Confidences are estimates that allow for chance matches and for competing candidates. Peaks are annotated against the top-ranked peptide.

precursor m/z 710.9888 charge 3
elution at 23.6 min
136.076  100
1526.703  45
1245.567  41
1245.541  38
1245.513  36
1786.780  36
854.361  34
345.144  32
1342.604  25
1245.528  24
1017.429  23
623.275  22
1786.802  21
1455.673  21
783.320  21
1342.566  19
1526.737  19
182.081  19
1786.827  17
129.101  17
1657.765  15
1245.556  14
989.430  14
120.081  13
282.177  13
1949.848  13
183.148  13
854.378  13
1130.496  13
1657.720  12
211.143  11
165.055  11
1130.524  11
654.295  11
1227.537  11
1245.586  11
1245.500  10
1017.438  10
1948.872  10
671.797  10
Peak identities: y1 +Y = 182.081; y2 +Y = 345.144; b6 = 654.295; b8 +EA = 854.378; b9 +Y = 1017.438; b10 +I = 1130.524; b11 +D = 1245.556; b11²⁺ = 623.275; b12 +P = 1342.604; b12²⁺ = 671.797; b13 +I = 1455.673; b14 +A = 1526.737; b15 +M = 1657.765; b16 +E = 1786.802; b17 +Y = 1949.848; b11-H2O = 1227.537; int(PI-CO) = 183.148; int(PI) = 211.143; imm Y = 136.076
Hits:
* SRHGSEEAYIDPIAMEYY, 0.99
Elemental formula: C94H135N23O32S; Precursor mass error: +3.8 ppm; Share of listed intensity explained: 46%; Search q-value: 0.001; From protein: Linker for activation of T-cells family member 2 (LAT2, Q9GZY6); Position in protein: 102-119; Order not shown by the fragments: S1-E6, E7-A8

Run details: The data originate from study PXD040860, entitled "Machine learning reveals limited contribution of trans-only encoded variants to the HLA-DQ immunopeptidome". The sample was obtained from Homo sapiens. Conditions of this sample: run type: fraction series; strain: IHW09061; material: HLA-homozygous B lymphoblastoid cells; medium: RPMI with 15% fetal bovine serum and sodium pyruvate; extract: HLA-DQ-bound peptides (SPVL3 antibody affinity eluate); fraction: RP-HPLC fraction 24. No digest: the peptides were measured without adding a protease. Measurements were performed with TripleTOF 5600 as the instrument.